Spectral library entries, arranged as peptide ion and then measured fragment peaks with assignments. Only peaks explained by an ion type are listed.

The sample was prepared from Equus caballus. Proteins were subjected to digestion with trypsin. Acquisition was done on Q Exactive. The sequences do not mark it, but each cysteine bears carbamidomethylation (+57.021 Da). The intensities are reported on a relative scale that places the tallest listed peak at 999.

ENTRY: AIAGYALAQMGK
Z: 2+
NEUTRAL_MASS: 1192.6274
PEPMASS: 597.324
mass,Abundance,Annotation
101.072,84,Q immonium
129.102,392,y1-H2O
130.086,102,y1-NH3
136.076,433,Y immonium
147.113,146,y1
157.134,999,a2
185.129,463,b2
200.103,85,int(AQ)
204.134,132,y2
221.092,73,int(GY)
256.165,75,b3
292.129,164,int(AGY)
313.187,63,b4
318.145,61,y3-NH3
335.174,182,y3
363.167,93,int(AGYA)
446.207,95,y4-NH3
463.233,66,y4
534.271,166,y5
647.354,107,y6
718.391,126,y7
938.479,73,y9
1009.515,105,y10
$$$$
Assignment confidence: 99%